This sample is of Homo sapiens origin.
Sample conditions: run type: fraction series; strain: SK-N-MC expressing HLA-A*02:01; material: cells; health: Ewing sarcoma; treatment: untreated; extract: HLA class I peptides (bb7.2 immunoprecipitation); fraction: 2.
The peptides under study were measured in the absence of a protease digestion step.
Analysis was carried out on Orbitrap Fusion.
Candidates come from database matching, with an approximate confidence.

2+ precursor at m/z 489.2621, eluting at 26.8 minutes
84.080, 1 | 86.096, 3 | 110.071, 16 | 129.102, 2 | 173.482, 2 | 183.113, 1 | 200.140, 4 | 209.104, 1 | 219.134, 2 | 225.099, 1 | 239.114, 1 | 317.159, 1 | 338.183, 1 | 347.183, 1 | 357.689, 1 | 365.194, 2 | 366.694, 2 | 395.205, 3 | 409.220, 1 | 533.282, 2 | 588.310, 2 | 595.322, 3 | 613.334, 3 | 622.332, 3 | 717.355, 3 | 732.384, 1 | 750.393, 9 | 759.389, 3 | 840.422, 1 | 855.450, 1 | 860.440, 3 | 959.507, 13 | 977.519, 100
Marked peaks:
219.134,y2
613.334,y6
750.393,y7
365.194,b3
622.332,b6
759.389,b7
860.440,b8
338.183,y3-18
409.220,y4-18
595.322,y6-18
732.384,y7-18
366.694,y7-18^2+
347.183,b3-18
533.282,b5-18
200.140,a2
977.519,parent
395.205,internal-HSVA
86.096,L/I immonium
110.071,H immonium
Candidates, best first:
#1 NLHSVAHTV - 95%
Modified residues: none | Molecular formula: C42H68N14O13 | Precursor error: +0.6 ppm | Intensity explained: 84% | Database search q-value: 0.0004 | Species: Homo sapiens | Order taken from the database: N1-L2, S4-A6